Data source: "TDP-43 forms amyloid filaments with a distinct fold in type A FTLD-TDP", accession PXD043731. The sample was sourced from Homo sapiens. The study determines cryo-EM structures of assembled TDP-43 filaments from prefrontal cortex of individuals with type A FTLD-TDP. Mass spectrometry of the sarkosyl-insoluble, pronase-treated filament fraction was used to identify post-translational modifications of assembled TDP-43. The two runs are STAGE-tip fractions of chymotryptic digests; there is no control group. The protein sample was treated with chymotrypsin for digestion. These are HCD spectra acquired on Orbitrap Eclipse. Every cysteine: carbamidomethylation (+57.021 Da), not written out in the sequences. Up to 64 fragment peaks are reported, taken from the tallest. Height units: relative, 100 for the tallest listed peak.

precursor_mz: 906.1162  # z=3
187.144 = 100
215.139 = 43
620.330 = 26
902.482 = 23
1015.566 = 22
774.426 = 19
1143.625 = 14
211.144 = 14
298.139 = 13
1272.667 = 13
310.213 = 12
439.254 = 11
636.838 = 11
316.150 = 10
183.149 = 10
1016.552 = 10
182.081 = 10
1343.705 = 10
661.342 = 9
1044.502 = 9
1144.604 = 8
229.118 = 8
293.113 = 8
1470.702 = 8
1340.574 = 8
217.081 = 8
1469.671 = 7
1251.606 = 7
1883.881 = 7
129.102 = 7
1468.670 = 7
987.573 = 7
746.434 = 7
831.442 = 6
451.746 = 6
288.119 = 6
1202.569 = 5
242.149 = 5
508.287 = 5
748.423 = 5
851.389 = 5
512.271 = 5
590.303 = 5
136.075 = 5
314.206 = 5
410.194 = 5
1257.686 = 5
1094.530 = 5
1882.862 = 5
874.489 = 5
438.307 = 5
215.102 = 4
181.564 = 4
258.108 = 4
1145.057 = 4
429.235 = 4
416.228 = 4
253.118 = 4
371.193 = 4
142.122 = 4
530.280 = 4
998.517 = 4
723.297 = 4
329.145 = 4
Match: TIVDTVGFGDQINKDDSYKPIVEY
Match probability: 99%
Alternatives: -
PTMs: none
Calculated monoisotopic mass: 2715.3279 Da
Mass error: -0.4 ppm
Share of listed intensity explained: 58%
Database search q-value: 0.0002
Taxon: Homo sapiens
What each peak is: 136.075 (immonium Y); 182.081 (y1); 183.149 (internal PI-CO); 187.144 (a2); 211.144 (internal PI); 215.102 (internal VD); 215.139 (b2); 217.081 (internal DT); 229.118 (internal VE); 242.149 (internal QI); 293.113 (y2-H2O); 298.139 (internal VDT-H2O); 310.213 (internal PIV); 314.206 (b3); 316.150 (internal VDT); 410.194 (y3); 429.235 (b4); 438.307 (internal KPIV); 439.254 (internal PIVE); 512.271 (b5-H2O); 530.280 (b5); 620.330 (y5); 748.423 (y6); 851.389 (b16-NH3++); 998.517 (y8); 1044.502 (y18++); 1145.057 (b21-H2O++); 1251.606 (y22++); 1470.702 (y12); 1883.881 (y16)
Apparently also in the isolation window: RFQSAAIGALQEASEAY, charge 2, m/z 906.45; its peaks: 253.118 (y2); 590.303 (b5); 661.342 (b6); 774.426 (b7); 831.442 (b8); 902.482 (b9); 1015.566 (b10); 1143.625 (b11); 1272.667 (b12); 1343.705 (b13)